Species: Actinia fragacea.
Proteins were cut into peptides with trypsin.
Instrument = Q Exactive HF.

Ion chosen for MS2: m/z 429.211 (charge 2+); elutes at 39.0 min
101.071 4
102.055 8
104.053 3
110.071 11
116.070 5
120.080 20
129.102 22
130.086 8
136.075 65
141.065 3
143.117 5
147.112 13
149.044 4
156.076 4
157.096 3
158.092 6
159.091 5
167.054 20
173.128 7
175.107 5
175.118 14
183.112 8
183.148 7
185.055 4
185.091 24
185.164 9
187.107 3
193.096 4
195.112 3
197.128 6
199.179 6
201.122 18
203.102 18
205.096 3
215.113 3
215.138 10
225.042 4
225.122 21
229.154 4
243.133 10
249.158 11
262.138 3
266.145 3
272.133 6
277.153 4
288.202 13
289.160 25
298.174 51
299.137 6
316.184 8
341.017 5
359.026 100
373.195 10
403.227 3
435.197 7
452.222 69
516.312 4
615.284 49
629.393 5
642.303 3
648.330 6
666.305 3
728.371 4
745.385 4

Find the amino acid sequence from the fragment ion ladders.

From precursor m/z 429.211 and charge 2+, the neutral mass comes to 856.407 Da.

Series: y; read from: C-terminus; start: water plus a proton (19.018):
y1 175.118: +156.100 = R
y(n) 289.160: +114.042 = a gap consistent with N, or G + G
y(n) 452.222: +163.062 = Y
y(n) 615.284: +163.062 = Y
y(n) 728.371: +113.087 = L/I
Mass difference, last y ion to MH+: 129.04 = a gap consistent with E

The steps fix {129.04}LYY{114.042}R, where a mass stands for residues that they leave open. I and L are not distinguished.

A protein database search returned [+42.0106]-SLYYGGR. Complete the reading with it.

129.04: [+42.0106]-S, 129.043 by calculation
114.042: GG, 114.043 by calculation
Calculated mass 856.408 Da; observed 856.407 Da.

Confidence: 99%
Interpreted peaks: 175.12 y1 | 289.16 y3 | 452.22 y4 | 615.28 y5 | 728.37 y6 | 243.13 b2 | 158.09 y1-NH3 | 215.11 y2-NH3 | 272.13 y3-NH3 | 435.20 y4-NH3 | 225.12 b2-H2O | 102.06 a1 | 215.14 a2 | 136.08 Y immonium